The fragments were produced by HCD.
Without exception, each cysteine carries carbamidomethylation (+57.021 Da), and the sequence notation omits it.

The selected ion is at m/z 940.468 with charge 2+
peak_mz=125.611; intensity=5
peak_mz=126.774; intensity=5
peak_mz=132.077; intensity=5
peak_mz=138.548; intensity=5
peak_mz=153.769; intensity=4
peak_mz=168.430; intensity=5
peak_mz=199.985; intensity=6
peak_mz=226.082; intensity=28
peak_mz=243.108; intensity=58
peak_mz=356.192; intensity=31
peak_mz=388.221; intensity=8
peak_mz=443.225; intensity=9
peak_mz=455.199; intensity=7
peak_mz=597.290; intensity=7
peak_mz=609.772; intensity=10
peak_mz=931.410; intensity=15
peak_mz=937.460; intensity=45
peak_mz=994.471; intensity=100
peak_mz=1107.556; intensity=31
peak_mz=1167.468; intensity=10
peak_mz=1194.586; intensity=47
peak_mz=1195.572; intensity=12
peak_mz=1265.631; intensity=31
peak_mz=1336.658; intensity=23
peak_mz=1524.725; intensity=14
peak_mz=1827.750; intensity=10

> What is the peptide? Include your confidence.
{"NQLSTAASLGPSGLQNHGQ": "99%"}

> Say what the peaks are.
b2-17 226.082, b2 243.108, b3 356.192, b4 443.225, y4 455.199, y10 994.471, y11 1107.556, y12 1194.586, y13 1265.631, y14 1336.658, y16 1524.725

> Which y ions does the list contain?
y4, y10, y11, y12, y13, y14 and y16.

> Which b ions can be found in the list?
b2, b3 and b4.